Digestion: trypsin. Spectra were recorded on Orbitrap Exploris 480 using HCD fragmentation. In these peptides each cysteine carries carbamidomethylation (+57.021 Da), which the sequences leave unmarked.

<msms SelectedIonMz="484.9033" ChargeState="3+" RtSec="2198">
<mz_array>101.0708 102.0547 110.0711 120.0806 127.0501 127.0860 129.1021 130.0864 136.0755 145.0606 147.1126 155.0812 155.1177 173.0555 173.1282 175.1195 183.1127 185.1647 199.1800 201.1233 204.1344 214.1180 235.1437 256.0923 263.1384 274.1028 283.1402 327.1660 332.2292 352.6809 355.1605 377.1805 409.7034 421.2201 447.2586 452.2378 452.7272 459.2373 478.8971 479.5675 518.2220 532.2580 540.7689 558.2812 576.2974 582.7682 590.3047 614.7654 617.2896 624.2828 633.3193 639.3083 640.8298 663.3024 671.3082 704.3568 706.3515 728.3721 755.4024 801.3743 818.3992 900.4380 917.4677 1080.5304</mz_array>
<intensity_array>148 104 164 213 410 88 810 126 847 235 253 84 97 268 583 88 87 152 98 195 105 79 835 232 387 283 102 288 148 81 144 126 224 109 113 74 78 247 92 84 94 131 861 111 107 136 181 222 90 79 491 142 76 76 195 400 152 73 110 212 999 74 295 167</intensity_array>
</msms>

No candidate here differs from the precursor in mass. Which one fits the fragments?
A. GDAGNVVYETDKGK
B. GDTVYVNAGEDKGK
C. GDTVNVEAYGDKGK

B.

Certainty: confident
Fragment ions: y1 = 147.1126; y2 = 204.1344; y3 = 332.2292; y4 = 447.2586; y5 = 576.2974; y6 = 633.3193; y7 = 704.3568; y7++ = 352.6809; y8 = 818.3992; y8++ = 409.7034; y9 = 917.4677; y9++ = 459.2373; y10 = 1080.5304; y10++ = 540.7689; y11++ = 590.3047; y12++ = 640.8298; b2 = 173.0555; b3 = 274.1028; y1-H2O = 129.1021; y1-NH3 = 130.0864; y8-NH3 = 801.3743; y9-NH3 = 900.4380; y10-NH3++ = 532.2580; b3-H2O = 256.0923; b4-H2O = 355.1605; b5-H2O = 518.2220; b6-H2O = 617.2896; a2 = 145.0606; prec-H2O+++ = 478.8971; TV-CO internal = 173.1282; TV-H2O internal = 183.1127; TV internal = 201.1233; VN internal = 214.1180; VY-CO internal = 235.1437; VY internal = 263.1384; YVN internal = 377.1805; immonium E = 102.0547; immonium Y = 136.0755